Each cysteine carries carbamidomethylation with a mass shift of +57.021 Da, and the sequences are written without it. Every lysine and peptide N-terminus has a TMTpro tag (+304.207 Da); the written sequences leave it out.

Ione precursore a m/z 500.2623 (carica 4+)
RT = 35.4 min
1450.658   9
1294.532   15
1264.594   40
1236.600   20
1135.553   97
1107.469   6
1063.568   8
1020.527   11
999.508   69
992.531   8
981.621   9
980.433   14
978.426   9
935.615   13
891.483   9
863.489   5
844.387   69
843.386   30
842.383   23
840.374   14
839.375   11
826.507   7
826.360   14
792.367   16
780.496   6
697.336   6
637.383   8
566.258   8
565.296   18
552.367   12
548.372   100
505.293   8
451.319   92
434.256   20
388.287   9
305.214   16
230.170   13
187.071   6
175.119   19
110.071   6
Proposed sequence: RTAEEEDEADPK
Reliability: firm, 99%
Elemental formula: C71[13C]14H138N18[15N]4O32
Monoisotopic mass: 1997.0199 Da
Cleavages seen: 7 of 11
From protein: Parathymosin (Ptms, Q9D0J8)
Residues: 80-91
Neutral mass: 1997.020 Da
Residues the ladder does not order: R1-E4, A9-D10
Fragment assignments:
mz,ion
548.37,y2
1135.55,b7
451.32,y1
1264.59,b8
1236.60,y8
305.21,whole tag
1020.53,b6
1450.66,b10
891.48,b5
992.53,a6
187.07,int AD
863.49,a5

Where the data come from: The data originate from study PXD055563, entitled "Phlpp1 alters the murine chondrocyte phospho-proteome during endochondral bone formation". Material from Mus musculus was analysed. The peptides result from digestion with trypsin. Spectra from Orbitrap Fusion Lumos.